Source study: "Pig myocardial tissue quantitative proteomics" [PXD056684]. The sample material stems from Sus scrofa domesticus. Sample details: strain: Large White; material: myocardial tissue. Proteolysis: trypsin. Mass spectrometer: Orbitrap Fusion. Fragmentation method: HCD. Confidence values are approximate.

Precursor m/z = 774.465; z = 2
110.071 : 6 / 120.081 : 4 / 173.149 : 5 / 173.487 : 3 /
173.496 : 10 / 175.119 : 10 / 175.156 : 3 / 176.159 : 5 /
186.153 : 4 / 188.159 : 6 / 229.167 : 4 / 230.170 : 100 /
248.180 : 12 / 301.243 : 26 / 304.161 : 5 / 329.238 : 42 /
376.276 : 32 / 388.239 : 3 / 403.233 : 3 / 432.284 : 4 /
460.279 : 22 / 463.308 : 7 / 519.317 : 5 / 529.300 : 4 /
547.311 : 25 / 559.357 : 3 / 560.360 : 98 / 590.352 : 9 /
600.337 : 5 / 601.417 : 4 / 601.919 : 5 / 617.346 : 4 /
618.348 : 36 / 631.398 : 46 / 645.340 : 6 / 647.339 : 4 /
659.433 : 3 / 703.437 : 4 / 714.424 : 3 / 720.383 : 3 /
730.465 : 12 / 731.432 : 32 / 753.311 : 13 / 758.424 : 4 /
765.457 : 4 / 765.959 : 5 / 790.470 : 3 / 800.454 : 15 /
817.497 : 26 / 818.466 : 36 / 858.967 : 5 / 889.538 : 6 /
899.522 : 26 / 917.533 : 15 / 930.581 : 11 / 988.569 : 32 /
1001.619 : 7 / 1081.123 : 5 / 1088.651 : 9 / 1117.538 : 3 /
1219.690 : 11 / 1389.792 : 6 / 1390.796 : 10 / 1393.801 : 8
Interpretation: [+229.1629]-VMSALSVAPSK[+229.1629], probability 0.99
Calculated mass: 1546.9158 Da
Bond coverage: 10 of 10
Fragment matches:
110.071 : 6 ? / 120.081 : 4 ? / 173.149 : 5 ? / 173.487 : 3 ? /
173.496 : 10 ? / 175.119 : 10 ? / 175.156 : 3 ? / 176.159 : 5 ? /
186.153 : 4 ? / 188.159 : 6 ? / 229.167 : 4 ? / 230.170 : 100 tag ion /
248.180 : 12 ? / 301.243 : 26 a1 / 304.161 : 5 ? / 329.238 : 42 b1 /
376.276 : 32 y1 / 388.239 : 3 ? / 403.233 : 3 ? / 432.284 : 4 a2 /
460.279 : 22 b2 / 463.308 : 7 y2 / 519.317 : 5 a3 / 529.300 : 4 b3-H2O /
547.311 : 25 b3 / 559.357 : 3 ? / 560.360 : 98 y3 / 590.352 : 9 a4 /
600.337 : 5 b4-H2O / 601.417 : 4 ? / 601.919 : 5 ? / 617.346 : 4 ? /
618.348 : 36 b4 / 631.398 : 46 y4 / 645.340 : 6 ? / 647.339 : 4 ? /
659.433 : 3 ? / 703.437 : 4 a5 / 714.424 : 3 ? / 720.383 : 3 ? /
730.465 : 12 y5 / 731.432 : 32 b5 / 753.311 : 13 ? / 758.424 : 4 ? /
765.457 : 4 parent-H2O++ / 765.959 : 5 parent-NH3++ / 790.470 : 3 a6 / 800.454 : 15 b6-H2O /
817.497 : 26 y6 / 818.466 : 36 b6 / 858.967 : 5 ? / 889.538 : 6 a7 /
899.522 : 26 b7-H2O / 917.533 : 15 b7 / 930.581 : 11 y7 / 988.569 : 32 b8 /
1001.619 : 7 y8 / 1081.123 : 5 ? / 1088.651 : 9 y9 / 1117.538 : 3 ? /
1219.690 : 11 y10 / 1389.792 : 6 ? / 1390.796 : 10 ? / 1393.801 : 8 ?